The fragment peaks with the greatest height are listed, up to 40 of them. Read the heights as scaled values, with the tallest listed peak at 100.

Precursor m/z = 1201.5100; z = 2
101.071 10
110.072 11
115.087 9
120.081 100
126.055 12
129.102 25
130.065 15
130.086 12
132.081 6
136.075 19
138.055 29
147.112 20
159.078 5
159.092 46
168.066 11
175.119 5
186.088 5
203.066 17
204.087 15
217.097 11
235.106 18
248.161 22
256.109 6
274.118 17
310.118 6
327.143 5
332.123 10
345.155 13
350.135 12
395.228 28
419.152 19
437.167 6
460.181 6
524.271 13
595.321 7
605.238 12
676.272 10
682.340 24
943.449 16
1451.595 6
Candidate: SDFSWAAGQGYC(cam)QGGFSAEFTK isolated at M+1
Match confidence: 55%
Lower-ranked matches: SDFSWAAGQGYC(cam)Q(deam)GGFSAEFTK, 20%; SDFSWAAGQ(deam)GYC(cam)QGGFSAEFTK, 15%
Organism: Homo sapiens | Observed mass: 2401.005 Da (M+1 peak)
Assigned peaks under the best match: 147.11 [y1]; 248.16 [y2]; 395.23 [y3]; 524.27 [y4]; 682.34 [y6]; 943.45 [y9]; 203.07 [b2]; 350.14 [b3]; 437.17 [b4]; 129.10 [y1-H2O]; 130.09 [y1-NH3]; 332.12 [b3-H2O]; 419.15 [b4-H2O]; 605.24 [b5-H2O]; 676.27 [b6-H2O]; 159.08 [SA internal]; 186.09 [GQ internal]; 217.10 [FS-H2O internal]; 235.11 [FS internal]; 256.11 [SW-H2O internal]; 274.12 [SW internal]; 327.14 [SWA-H2O internal]; 345.16 [SWA internal]; 101.07 [immonium Q]; 120.08 [immonium F]; 136.08 [immonium Y]; 159.09 [immonium W]

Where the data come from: Organism of origin: Homo sapiens. Recorded for this sample: strain: HUVEC (primary human umbilical vein endothelial cells); material: endothelial cells; extract: cytoplasmic protein fraction; treatment: untreated control; method: Q Exactive, data-dependent acquisition, label-free. The proteins underwent trypsin digestion. Precursor fragmentation: HCD.